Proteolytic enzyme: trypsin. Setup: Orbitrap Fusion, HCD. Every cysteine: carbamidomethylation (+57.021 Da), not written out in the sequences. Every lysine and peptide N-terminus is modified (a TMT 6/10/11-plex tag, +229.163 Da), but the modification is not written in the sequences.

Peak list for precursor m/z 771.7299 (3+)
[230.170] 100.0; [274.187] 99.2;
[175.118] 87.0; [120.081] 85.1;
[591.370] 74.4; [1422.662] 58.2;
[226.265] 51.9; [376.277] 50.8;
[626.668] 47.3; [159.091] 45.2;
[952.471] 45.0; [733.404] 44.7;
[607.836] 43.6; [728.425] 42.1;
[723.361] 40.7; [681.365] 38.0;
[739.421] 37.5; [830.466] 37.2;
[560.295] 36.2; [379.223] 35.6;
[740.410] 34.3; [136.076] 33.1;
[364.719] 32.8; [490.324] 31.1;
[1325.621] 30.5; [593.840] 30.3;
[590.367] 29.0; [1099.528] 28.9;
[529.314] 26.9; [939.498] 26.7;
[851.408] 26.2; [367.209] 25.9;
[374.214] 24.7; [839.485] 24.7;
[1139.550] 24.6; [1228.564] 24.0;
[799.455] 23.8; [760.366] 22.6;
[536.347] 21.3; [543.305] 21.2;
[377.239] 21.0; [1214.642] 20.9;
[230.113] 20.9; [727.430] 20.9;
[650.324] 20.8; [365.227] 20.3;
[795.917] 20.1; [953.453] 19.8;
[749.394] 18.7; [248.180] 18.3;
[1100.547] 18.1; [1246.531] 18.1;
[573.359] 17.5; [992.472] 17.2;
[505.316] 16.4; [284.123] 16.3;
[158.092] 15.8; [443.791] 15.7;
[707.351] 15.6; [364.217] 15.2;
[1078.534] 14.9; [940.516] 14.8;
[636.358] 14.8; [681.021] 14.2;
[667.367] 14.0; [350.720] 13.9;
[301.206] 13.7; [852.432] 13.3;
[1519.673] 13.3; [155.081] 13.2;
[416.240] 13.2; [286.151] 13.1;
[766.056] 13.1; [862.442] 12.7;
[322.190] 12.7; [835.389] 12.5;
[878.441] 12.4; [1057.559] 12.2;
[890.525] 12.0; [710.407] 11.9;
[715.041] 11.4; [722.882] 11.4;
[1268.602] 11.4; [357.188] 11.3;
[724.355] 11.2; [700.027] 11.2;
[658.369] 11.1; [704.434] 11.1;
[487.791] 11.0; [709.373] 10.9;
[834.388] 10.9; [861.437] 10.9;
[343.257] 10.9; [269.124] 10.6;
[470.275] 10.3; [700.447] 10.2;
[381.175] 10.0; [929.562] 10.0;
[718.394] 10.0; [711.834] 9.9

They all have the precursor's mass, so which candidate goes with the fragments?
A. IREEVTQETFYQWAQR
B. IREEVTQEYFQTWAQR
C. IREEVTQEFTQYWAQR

C, which is IREEVTQEFTQYWAQR.

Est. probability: 99%
Interpreted peaks: y1 = 175.12, y3 = 374.21, y4 = 560.30, y5 = 723.36, y6 = 851.41, y7 = 952.47, y8 = 1099.53, y9 = 1228.56, b1 = 343.26, b4²⁺ = 379.22, b7²⁺ = 543.31, b8 = 1214.64, b8²⁺ = 607.84, b9²⁺ = 681.37, b11²⁺ = 795.92, y1-NH3 = 158.09, y2-NH3 = 286.15, y3-NH3 = 357.19, y6-NH3 = 834.39, b4-H2O = 739.42, b4-NH3 = 740.41, b5-NH3 = 839.49, b6-NH3 = 940.52, b6-H2O²⁺ = 470.28, b10-H2O²⁺ = 722.88, parent-NH3³⁺ = 766.06, Imm-F = 120.08, Imm-Y = 136.08, Imm-W = 159.09, tag ion = 230.17